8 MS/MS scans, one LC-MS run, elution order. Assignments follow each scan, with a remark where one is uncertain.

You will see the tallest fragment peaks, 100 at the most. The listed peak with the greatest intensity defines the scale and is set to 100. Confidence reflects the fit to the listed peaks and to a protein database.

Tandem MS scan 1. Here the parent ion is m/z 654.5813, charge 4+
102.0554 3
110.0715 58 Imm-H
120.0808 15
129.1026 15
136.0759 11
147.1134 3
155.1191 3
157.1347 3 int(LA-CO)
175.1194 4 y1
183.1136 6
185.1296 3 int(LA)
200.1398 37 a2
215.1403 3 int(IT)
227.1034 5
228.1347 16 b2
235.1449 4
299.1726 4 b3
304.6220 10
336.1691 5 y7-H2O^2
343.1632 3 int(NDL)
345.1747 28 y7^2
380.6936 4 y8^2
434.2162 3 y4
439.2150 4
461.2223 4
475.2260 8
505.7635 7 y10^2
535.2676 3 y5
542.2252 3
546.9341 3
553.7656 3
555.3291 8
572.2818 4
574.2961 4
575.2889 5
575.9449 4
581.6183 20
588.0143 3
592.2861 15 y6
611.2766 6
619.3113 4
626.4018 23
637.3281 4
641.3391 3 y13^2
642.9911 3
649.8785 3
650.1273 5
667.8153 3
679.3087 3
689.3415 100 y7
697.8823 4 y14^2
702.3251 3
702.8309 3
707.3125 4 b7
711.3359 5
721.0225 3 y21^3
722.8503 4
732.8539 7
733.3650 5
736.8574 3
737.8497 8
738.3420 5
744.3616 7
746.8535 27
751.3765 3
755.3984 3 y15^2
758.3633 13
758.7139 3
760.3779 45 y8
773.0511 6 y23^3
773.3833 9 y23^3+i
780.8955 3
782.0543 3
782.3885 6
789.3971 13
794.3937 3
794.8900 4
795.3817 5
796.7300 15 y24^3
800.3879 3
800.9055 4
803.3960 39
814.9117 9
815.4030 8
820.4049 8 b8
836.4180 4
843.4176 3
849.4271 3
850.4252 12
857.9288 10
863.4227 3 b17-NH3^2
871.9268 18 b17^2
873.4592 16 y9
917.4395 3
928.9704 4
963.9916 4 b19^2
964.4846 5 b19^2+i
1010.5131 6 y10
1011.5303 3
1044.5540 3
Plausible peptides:
#1 NLAGVDVITANDLSAIHIAPGTMAGR and a potassium ion in place of a proton (+37.956 Da), position not fixed by the fragments	90%

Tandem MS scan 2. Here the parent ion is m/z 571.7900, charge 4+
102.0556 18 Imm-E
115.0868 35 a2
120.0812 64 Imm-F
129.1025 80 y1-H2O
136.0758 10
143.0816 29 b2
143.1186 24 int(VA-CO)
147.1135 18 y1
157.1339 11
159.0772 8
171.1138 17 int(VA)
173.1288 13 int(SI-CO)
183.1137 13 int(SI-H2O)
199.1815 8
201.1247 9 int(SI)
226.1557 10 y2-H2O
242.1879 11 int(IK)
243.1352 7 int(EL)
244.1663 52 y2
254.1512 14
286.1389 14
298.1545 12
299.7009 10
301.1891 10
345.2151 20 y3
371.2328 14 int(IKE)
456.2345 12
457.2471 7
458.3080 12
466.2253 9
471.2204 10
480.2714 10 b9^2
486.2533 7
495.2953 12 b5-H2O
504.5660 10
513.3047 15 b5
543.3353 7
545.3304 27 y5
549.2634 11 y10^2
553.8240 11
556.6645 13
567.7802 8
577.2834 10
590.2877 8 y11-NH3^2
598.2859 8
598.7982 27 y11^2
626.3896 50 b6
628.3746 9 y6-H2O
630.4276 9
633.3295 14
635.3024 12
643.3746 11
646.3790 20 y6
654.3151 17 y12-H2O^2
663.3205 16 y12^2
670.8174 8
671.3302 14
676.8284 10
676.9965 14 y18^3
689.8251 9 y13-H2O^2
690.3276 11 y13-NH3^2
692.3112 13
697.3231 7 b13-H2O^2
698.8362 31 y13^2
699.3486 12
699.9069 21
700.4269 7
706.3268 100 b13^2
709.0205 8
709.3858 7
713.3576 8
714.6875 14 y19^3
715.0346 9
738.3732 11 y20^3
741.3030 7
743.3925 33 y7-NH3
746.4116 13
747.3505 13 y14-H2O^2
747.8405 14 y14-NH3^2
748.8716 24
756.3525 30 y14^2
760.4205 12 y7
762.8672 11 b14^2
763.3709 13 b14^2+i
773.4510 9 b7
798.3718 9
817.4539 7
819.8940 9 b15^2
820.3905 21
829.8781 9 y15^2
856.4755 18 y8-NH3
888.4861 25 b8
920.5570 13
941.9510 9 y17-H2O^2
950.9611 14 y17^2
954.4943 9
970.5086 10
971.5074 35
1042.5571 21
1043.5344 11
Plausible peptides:
#1 AAIKELFDAEVADINTSITPK, carrying a calcium ion in place of two protons (+37.947 Da) at an undetermined site	90%

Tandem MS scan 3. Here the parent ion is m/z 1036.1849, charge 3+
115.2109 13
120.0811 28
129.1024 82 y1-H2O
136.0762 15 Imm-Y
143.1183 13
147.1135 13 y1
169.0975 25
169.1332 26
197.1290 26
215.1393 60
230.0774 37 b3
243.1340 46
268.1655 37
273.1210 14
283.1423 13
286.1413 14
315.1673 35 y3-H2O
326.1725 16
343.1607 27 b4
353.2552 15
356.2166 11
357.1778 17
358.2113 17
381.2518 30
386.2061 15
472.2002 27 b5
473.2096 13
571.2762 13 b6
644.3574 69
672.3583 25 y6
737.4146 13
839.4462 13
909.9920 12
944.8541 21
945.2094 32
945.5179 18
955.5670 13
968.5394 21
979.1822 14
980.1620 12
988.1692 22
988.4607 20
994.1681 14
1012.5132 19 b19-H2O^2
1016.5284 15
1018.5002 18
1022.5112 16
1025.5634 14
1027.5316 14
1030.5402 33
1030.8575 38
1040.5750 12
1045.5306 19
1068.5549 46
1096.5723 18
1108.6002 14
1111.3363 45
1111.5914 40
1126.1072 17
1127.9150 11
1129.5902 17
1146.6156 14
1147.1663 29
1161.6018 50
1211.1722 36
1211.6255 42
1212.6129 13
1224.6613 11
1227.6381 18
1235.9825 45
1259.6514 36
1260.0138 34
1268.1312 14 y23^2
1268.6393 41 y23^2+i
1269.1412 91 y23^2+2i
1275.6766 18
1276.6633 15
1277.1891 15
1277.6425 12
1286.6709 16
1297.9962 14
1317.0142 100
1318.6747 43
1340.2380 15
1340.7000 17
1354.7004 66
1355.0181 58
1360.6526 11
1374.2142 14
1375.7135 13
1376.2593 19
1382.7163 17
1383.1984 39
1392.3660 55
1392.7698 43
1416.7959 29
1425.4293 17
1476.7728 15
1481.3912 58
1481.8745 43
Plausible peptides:
#1 DGGIEVDVGEPIVVYRETIM[Oxidation]GTSPEIEGK via the M+1 peak	55%
#2 DGGIEVDVGEP[Oxidation]IVVYRETIMGTSPEIEGK via the M+1 peak	5%

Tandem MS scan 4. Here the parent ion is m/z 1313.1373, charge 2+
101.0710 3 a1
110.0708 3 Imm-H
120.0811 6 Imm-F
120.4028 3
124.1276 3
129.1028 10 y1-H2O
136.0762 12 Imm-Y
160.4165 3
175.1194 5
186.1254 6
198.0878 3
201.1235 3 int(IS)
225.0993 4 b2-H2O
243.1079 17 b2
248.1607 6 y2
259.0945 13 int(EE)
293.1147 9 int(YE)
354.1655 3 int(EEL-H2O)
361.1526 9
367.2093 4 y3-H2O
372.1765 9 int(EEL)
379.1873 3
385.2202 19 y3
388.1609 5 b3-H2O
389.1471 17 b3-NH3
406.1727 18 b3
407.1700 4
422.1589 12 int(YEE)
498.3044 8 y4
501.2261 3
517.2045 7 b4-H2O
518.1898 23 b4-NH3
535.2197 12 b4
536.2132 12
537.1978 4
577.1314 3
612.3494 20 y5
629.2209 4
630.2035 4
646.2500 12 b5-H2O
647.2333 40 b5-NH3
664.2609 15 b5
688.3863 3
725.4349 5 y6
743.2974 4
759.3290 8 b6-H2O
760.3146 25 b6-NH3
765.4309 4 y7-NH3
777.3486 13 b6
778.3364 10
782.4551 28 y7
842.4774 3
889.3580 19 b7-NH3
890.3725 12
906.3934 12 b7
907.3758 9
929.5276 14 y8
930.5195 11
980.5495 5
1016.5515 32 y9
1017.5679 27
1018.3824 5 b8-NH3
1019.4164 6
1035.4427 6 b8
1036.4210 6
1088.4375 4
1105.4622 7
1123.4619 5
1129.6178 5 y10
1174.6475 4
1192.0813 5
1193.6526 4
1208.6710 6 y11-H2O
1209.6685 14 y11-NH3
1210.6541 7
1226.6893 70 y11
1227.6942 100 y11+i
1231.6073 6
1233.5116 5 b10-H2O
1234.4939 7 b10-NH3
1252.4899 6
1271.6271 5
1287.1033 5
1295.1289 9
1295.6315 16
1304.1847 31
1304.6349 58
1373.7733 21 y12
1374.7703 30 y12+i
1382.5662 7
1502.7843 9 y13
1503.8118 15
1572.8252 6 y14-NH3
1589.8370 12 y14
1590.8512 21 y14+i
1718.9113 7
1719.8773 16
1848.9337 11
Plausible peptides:
#1 QNYEELEESEFPISFGINLHTK via the M+1 peak	99%
Mods: none

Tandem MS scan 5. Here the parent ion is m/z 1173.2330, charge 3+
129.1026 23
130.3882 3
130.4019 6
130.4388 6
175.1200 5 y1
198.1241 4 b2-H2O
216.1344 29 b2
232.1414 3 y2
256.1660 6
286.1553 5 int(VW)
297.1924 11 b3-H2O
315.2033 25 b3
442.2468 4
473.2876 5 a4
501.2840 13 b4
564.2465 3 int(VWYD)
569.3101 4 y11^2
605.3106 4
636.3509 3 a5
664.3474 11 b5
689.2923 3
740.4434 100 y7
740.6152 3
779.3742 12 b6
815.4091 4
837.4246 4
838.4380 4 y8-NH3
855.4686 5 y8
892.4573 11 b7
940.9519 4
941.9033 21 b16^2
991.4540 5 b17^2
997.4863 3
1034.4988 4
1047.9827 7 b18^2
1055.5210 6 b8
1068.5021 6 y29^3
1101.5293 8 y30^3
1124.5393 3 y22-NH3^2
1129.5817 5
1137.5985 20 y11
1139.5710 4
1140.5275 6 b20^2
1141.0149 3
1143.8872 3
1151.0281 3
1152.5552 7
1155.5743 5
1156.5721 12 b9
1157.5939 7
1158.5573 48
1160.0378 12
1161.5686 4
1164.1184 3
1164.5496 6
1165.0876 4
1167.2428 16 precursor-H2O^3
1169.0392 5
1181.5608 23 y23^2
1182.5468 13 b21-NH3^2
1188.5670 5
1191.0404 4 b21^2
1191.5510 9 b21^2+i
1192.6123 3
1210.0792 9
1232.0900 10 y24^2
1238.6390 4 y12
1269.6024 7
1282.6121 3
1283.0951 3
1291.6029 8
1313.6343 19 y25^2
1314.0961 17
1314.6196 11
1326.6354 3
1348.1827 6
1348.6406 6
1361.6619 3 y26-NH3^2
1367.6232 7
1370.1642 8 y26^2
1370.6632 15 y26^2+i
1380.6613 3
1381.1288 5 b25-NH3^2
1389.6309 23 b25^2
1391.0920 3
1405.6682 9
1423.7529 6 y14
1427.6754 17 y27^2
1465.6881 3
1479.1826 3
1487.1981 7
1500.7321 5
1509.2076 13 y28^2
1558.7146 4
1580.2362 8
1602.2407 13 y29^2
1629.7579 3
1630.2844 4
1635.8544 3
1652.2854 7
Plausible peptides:
#1 SKVWYDIYTPQSFGGDVIGQTPANDPANLIGR with a calcium ion in place of two protons (+37.947 Da); the site is not settled	90%

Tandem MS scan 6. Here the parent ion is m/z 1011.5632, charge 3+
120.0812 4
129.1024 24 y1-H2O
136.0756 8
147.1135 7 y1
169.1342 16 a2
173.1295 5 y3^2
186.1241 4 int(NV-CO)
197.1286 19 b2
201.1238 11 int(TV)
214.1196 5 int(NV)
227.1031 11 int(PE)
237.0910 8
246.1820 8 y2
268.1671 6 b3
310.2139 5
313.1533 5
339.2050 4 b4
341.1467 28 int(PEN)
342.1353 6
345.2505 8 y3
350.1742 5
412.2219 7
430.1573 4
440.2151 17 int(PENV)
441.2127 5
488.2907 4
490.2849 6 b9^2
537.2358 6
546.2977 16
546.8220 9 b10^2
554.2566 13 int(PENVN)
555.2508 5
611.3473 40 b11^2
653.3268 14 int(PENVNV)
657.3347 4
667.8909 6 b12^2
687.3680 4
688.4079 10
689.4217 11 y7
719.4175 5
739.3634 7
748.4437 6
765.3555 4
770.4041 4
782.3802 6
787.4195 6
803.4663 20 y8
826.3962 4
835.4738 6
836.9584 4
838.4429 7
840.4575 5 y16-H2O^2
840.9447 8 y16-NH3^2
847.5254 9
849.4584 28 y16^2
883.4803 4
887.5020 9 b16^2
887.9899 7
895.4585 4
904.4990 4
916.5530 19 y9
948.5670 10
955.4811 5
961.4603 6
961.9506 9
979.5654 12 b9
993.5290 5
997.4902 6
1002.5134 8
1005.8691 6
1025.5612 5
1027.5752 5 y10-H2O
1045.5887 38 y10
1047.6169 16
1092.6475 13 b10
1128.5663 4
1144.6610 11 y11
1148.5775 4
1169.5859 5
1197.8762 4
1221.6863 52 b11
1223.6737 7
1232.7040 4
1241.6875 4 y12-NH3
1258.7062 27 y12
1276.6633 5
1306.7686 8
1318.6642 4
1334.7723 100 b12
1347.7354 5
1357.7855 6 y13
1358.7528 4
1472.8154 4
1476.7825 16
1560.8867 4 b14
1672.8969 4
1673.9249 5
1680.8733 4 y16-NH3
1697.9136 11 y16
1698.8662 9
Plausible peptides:
#1 PVAALIREEIEIPENVNVEINGSTVVVK via the M+1 peak	85%
Mods: none

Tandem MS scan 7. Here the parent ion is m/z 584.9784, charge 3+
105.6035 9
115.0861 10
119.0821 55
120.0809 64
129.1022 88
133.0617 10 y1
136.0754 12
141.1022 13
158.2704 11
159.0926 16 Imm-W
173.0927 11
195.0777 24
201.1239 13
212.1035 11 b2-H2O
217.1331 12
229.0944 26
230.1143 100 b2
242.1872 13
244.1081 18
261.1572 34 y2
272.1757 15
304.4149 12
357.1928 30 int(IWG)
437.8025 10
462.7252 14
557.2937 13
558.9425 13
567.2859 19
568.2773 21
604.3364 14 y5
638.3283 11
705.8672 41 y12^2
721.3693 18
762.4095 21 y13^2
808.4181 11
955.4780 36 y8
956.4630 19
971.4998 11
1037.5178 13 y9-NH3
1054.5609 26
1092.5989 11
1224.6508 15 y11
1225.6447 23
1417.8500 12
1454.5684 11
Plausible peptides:
#1 TQIWGIVSELETIKN + a sodium ion in place of a proton (+21.982 Da) (site open)	90%

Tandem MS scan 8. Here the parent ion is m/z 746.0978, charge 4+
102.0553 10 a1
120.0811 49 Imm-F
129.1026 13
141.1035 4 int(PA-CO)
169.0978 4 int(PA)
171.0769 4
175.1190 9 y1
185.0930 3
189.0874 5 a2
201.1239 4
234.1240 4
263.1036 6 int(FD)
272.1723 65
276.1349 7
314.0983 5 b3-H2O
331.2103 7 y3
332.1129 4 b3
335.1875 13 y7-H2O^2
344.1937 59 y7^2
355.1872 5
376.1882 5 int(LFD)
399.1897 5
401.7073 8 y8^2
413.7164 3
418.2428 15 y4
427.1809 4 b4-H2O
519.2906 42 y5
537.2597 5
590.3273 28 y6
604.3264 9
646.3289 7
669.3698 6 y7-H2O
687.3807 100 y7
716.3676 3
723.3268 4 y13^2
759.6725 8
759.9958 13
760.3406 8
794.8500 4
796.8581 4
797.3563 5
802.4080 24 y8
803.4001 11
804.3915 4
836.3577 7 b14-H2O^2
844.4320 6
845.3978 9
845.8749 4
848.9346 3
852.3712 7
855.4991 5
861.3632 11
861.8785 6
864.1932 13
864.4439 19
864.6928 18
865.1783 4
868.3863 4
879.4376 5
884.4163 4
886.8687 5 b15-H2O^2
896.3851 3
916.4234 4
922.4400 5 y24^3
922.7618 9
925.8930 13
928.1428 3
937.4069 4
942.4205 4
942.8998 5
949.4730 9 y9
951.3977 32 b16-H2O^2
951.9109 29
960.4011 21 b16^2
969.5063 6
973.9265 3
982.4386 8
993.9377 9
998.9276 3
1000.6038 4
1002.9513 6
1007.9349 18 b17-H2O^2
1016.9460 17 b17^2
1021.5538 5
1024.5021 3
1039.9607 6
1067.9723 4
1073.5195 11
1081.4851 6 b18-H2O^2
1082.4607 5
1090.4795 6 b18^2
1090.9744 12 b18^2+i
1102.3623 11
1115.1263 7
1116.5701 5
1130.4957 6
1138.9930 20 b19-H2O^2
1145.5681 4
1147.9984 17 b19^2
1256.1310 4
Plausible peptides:
#1 ESDLEEFSKNILMDTELFDPATSGVR plus a potassium ion in place of a proton (+37.956 Da), site not determined	45%
#2 ESDLEEFSKNLLMDTELFDPATSGVR plus a potassium ion in place of a proton (+37.956 Da), site not determined	45%

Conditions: The study's record names Nitratidesulfovibrio vulgaris str. Hildenborough and Methanococcus maripaludis S2. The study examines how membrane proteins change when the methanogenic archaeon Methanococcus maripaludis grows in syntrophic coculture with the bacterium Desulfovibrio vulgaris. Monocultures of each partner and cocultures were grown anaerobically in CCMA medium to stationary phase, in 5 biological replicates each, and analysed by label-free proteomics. Digest: trypsin. Instrument: Orbitrap Exploris 480; fragmentation: HCD.